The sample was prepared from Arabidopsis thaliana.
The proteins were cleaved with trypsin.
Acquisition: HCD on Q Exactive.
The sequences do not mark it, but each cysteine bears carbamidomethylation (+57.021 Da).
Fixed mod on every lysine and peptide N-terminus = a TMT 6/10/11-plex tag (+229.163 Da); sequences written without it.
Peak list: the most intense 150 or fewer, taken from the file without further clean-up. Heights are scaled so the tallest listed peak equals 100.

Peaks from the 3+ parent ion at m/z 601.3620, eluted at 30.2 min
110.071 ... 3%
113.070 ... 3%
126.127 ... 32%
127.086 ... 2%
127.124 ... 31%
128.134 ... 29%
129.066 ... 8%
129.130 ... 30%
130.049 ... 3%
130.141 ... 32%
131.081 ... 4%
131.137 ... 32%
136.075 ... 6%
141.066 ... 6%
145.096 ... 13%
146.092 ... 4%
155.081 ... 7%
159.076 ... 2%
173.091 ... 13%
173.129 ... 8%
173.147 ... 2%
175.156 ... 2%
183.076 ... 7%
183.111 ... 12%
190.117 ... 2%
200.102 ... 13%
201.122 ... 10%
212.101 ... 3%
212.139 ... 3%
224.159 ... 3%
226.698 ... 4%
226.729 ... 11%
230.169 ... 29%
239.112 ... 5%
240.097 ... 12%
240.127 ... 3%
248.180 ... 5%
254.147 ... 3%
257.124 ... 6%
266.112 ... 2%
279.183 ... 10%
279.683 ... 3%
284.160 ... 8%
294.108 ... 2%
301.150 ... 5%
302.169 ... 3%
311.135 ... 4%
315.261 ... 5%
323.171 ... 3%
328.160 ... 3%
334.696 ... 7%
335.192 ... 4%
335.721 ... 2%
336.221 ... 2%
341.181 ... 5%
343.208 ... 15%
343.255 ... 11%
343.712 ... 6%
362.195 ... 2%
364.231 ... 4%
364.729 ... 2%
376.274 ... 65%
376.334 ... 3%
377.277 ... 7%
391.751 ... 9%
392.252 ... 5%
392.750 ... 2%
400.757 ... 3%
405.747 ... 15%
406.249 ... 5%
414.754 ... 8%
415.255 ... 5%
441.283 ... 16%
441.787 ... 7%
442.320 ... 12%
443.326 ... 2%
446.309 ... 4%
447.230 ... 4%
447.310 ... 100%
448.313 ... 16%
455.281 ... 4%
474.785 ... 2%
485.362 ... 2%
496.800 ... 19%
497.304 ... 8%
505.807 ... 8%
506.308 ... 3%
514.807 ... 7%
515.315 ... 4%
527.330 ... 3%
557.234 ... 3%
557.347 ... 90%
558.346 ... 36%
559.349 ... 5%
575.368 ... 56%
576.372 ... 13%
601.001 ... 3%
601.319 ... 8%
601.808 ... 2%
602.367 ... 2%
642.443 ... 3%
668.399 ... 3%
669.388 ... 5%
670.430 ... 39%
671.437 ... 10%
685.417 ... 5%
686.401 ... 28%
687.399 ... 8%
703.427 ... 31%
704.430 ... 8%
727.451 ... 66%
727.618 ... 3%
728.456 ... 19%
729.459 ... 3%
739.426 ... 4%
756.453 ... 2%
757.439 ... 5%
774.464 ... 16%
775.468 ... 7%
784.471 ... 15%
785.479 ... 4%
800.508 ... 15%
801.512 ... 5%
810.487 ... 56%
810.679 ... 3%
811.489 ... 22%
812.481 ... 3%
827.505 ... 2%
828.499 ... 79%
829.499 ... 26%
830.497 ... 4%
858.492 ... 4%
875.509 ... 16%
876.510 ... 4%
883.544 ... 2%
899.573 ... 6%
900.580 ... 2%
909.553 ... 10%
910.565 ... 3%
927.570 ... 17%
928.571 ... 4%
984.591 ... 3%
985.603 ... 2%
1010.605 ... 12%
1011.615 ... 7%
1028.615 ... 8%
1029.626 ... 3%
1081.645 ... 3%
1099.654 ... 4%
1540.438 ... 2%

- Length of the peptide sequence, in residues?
  A total of 13 residues.

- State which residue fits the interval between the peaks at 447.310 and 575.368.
  The gap is 128.058, which matches glutamine (Q), residue mass 128.059.

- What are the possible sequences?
  LVDIGTVTAQQAK (0.99)

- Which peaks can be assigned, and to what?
  y1 = 376.274, y2 = 447.310, y2++ = 224.159, y3 = 575.368, y4 = 703.427, y5 = 774.464, y6 = 875.509, b1 = 343.255, b2 = 442.320, b3 = 557.347, b4 = 670.430, b5 = 727.451, b6 = 828.499, b7 = 927.570, b8 = 1028.615, b9 = 1099.654, y4-H2O = 685.417, y4-NH3 = 686.401, y5-NH3 = 757.439, y6-NH3 = 858.492, b6-H2O = 810.487, b7-H2O = 909.553, b8-H2O = 1010.605, b9-H2O = 1081.645, a1 = 315.261, a4 = 642.443, a6 = 800.508, a7 = 899.573, internal GT-CO = 131.081, internal GT-H2O = 141.066, internal TA-CO = 145.096, internal TA-H2O = 155.081, internal GT = 159.076, internal TA = 173.091, internal TV-CO = 173.129, internal TV-H2O = 183.111, internal AQ = 200.102, internal TV = 201.122, internal QQ = 257.124, internal TVT-H2O = 284.160, internal TAQ = 301.150, internal TVT = 302.169, internal AQQ = 328.160, tag ion = 230.169, reporter ion = 126.127, reporter ion = 127.124, reporter ion = 128.134, reporter ion = 129.130, reporter ion = 130.141, reporter ion = 131.137, y1 isotope = 377.277, b2 isotope = 443.326, y2 isotope = 448.313, b3 isotope = 558.346, b3 2nd isotope = 559.349, y3 isotope = 576.372, b4 isotope = 671.437, y4-NH3 isotope = 687.399, y4 isotope = 704.430, b5 isotope = 728.456, b5 2nd isotope = 729.459, y5 isotope = 775.468, a6 isotope = 801.512, b6-H2O isotope = 811.489, b6-H2O 2nd isotope = 812.481, b6 isotope = 829.499, b6 2nd isotope = 830.497, y6 isotope = 876.510, a7 isotope = 900.580, b7-H2O isotope = 910.565, b7 isotope = 928.571, b8-H2O isotope = 1011.615, b8 isotope = 1029.626

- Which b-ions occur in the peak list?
  b1, b2, b3, b4, b5, b6, b7, b8 and b9.